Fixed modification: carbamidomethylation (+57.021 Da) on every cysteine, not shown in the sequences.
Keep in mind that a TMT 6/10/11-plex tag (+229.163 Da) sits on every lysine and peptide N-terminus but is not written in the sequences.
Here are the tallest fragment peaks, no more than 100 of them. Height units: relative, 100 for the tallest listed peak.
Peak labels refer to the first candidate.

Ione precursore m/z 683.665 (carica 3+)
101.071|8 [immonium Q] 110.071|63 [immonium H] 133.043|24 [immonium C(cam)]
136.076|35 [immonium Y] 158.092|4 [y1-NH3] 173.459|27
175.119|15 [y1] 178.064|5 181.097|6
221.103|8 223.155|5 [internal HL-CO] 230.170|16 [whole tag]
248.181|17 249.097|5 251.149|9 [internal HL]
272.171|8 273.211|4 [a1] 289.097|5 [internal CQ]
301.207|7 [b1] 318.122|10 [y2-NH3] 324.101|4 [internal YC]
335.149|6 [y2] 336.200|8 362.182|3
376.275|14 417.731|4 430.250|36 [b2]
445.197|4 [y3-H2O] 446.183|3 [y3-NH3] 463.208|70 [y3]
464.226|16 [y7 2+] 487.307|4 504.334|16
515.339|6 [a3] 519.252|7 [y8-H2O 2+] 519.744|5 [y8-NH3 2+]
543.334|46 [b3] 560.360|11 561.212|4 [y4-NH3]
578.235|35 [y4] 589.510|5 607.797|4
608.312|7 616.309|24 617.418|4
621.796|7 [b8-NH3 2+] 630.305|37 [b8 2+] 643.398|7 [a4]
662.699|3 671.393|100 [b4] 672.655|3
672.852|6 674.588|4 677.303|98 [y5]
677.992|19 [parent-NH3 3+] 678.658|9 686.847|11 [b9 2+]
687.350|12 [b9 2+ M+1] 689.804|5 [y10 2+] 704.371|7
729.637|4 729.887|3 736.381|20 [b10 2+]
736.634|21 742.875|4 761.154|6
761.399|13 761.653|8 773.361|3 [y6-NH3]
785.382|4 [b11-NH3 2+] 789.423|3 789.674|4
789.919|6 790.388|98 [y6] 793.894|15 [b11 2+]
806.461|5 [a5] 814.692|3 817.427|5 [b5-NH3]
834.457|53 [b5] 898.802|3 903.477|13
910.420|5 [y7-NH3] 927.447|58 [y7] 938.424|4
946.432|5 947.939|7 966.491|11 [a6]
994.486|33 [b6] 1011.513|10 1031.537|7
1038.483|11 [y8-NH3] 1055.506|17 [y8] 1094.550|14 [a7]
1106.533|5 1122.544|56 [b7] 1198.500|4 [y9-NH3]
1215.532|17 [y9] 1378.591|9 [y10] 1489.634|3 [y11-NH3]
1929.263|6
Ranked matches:
1. AEIQYCQHLVDQCR, 99%
Modifications: only the fixed ones; Formula: C83[13C]4H138N25[15N]O27S2; Matched intensity: 77%; Bond coverage: 13 of 13; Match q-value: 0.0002; Protein match: Kinesin-like protein KIF9 (KIF9, Q9HAQ2); Protein positions: 682-695; Measured neutral mass: 2047.973 Da; Residues whose order the peaks leave open: none

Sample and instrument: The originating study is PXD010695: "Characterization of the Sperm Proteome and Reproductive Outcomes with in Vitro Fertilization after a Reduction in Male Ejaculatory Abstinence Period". The specimen is from Homo sapiens. Sample details: material: sperm from semen; clinical group: normal. Protein digestion was performed with trypsin. Mass spectrometer: Orbitrap Fusion. Fragmentation method: HCD.